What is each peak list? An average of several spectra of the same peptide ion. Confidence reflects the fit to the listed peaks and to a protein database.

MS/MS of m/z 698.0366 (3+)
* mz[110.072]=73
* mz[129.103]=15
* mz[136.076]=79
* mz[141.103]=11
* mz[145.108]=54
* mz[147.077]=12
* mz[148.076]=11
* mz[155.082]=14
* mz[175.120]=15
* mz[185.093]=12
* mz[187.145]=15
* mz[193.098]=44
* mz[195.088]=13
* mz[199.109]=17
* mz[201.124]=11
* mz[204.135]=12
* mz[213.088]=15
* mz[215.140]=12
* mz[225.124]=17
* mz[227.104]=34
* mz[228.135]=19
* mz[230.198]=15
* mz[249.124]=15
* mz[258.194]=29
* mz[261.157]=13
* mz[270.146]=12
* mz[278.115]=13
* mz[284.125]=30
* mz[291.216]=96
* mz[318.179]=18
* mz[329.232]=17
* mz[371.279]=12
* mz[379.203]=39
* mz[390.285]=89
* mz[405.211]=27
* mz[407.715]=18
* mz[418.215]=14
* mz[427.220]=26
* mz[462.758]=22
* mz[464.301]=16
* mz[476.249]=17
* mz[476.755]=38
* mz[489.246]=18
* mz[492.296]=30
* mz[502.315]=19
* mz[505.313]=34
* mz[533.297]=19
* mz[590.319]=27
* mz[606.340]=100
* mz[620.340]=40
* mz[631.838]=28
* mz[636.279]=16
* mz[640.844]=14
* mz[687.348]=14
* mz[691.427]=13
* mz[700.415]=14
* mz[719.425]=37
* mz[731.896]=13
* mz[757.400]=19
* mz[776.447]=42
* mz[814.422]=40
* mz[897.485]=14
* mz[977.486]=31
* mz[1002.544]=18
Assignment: [iTRAQ4plex]-LAYNIGPEIYGHDDVK[iTRAQ4plex]
Assignment confidence: near certain
Mods: an iTRAQ 4-plex tag on the N-terminus and an iTRAQ 4-plex tag on K16; Chemical formula: C90[13C]6H146N22[15N]2O28; Bonds covered: 14 of 15; Residues whose order the peaks leave open: P7-E8
Peak identities:
* mz[110.072]=73 (immonium H)
* mz[129.103]=15 (?)
* mz[136.076]=79 (immonium Y)
* mz[141.103]=11 (?)
* mz[145.108]=54 (whole tag)
* mz[147.077]=12 (?)
* mz[148.076]=11 (?)
* mz[155.082]=14 (internal-GP)
* mz[175.120]=15 (?)
* mz[185.093]=12 (?)
* mz[187.145]=15 (?)
* mz[193.098]=44 (?)
* mz[195.088]=13 (internal-GH)
* mz[199.109]=17 (internal-PE-CO)
* mz[201.124]=11 (?)
* mz[204.135]=12 (?)
* mz[213.088]=15 (?)
* mz[215.140]=12 (?)
* mz[225.124]=17 (?)
* mz[227.104]=34 (internal-PE)
* mz[228.135]=19 (internal-NI)
* mz[230.198]=15 (a(1)+)
* mz[249.124]=15 (?)
* mz[258.194]=29 (b(1)+)
* mz[261.157]=13 (?)
* mz[270.146]=12 (?)
* mz[278.115]=13 (internal-YN)
* mz[284.125]=30 (internal-GPE)
* mz[291.216]=96 (y(1)+)
* mz[318.179]=18 (?)
* mz[329.232]=17 (b(2)+)
* mz[371.279]=12 (?)
* mz[379.203]=39 (y(5)++)
* mz[390.285]=89 (y(2)+)
* mz[405.211]=27 (?)
* mz[407.715]=18 (y(6)++)
* mz[418.215]=14 (?)
* mz[427.220]=26 (?)
* mz[462.758]=22 (?)
* mz[464.301]=16 (a(3)+)
* mz[476.249]=17 (?)
* mz[476.755]=38 (?)
* mz[489.246]=18 (y(7)++)
* mz[492.296]=30 (b(3)+)
* mz[502.315]=19 (?)
* mz[505.313]=34 (y(3)+)
* mz[533.297]=19 (?)
* mz[590.319]=27 (?)
* mz[606.340]=100 (b(4)+)
* mz[620.340]=40 (y(4)+)
* mz[631.838]=28 (?)
* mz[636.279]=16 (?)
* mz[640.844]=14 (?)
* mz[687.348]=14 (y(11)++)
* mz[691.427]=13 (a(5)+)
* mz[700.415]=14 (?)
* mz[719.425]=37 (b(5)+)
* mz[731.896]=13 (?)
* mz[757.400]=19 (y(5)+)
* mz[776.447]=42 (b(6)+)
* mz[814.422]=40 (y(6)+)
* mz[897.485]=14 (?)
* mz[977.486]=31 (y(7)+)
* mz[1002.544]=18 (b(8)+)

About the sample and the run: The sample was taken from Plasmodium falciparum. Peptides were fragmented with HCD.